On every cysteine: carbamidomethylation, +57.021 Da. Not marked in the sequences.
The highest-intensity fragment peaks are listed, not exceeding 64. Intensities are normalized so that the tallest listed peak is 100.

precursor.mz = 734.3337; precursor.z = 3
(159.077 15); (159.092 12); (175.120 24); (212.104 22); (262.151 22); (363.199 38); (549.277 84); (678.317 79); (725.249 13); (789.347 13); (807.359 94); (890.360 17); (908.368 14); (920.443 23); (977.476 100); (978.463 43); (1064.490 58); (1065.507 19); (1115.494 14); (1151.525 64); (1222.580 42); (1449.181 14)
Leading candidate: ASATCSSATAAASSGLEEWTSR - secure, 99%
PTMs: only the fixed ones
Chemical formula: C88H141N27O37S
Calculated mass: 2199.9702 Da
Mass error: +4.1 ppm
Matched intensity: 88%
Bond coverage: 13 of 21
From protein: OTU domain-containing protein 5 (OTUD5, Q96G74)
Taxon: Homo sapiens
Observed mass: 2199.979 Da
Fragment ions:
- y(1) +R, 175.120
- y(2) +S, 262.151
- y(3) +T, 363.199
- y(4) +W, 549.277
- y(5) +E, 678.317
- y(6) +E, 807.359
- y(7) +L, 920.443
- y(8) +G, 977.476
- y(9) +S, 1064.490
- y(10) +S, 1151.525
- y(11) +A, 1222.580
- b(2) +AS, 159.077
- b(10), 908.368
- y(6)-H2O, 789.347
- b(3)-H2O, 212.104
- b(10)-H2O, 890.360
- Imm-W, 159.092

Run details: Derived from Homo sapiens. Sample details: strain: Hep3B; material: nuclear extract; genotype: stable Flag-OTUD5 overexpression; treatment: bait: Flag-OTUD5; medium: DMEM with 10% FBS; extract: anti-Flag M2 immunoprecipitation. The protein sample was treated with trypsin for digestion. Peptides were fragmented with HCD and the spectra were recorded on Q Exactive HF.